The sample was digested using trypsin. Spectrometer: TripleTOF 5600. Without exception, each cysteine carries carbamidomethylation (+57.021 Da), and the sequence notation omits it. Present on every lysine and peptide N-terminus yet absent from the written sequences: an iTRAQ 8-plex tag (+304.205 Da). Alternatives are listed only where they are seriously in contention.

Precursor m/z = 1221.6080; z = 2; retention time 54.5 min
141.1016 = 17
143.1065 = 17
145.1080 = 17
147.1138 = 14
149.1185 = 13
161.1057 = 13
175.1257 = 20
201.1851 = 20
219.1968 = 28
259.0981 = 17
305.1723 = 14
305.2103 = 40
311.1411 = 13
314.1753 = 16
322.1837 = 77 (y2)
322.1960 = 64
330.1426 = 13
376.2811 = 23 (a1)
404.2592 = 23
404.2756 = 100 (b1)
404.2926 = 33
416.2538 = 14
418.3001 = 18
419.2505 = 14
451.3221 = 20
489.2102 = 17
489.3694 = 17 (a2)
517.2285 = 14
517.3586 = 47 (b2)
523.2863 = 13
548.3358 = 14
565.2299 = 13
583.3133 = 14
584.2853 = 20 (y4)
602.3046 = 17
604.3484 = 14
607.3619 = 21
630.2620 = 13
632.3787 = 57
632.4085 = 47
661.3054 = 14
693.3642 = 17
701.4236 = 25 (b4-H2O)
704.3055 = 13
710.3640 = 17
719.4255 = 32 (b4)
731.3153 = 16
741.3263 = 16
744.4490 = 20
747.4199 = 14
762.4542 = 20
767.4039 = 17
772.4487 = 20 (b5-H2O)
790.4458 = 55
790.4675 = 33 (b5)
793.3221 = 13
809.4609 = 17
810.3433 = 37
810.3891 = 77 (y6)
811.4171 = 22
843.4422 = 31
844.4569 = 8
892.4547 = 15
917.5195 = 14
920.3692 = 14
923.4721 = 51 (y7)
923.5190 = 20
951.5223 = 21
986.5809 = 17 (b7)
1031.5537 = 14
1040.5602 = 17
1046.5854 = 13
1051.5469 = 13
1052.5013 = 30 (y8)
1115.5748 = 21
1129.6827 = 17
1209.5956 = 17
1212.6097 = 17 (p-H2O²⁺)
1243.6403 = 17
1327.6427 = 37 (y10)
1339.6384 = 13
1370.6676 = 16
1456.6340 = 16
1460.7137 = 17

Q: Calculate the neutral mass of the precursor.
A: 2441.201 Da, found by subtracting 1.00728 from the m/z and multiplying the difference by 2.

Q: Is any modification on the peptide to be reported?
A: No modification to report.

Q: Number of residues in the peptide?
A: 18 residues.

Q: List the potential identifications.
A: VLDSAPVEQFEIPEFDFR
Reliability: near certain

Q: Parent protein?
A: Anthranilate phosphoribosyltransferase (Ahy_B03g062816, A0A444ZVD6), residues 54 to 71 (other genes whose proteins hold it: 1).

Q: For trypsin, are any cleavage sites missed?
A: No site was missed.

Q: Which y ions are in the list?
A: y2, y4, y6, y7, y8 and y10.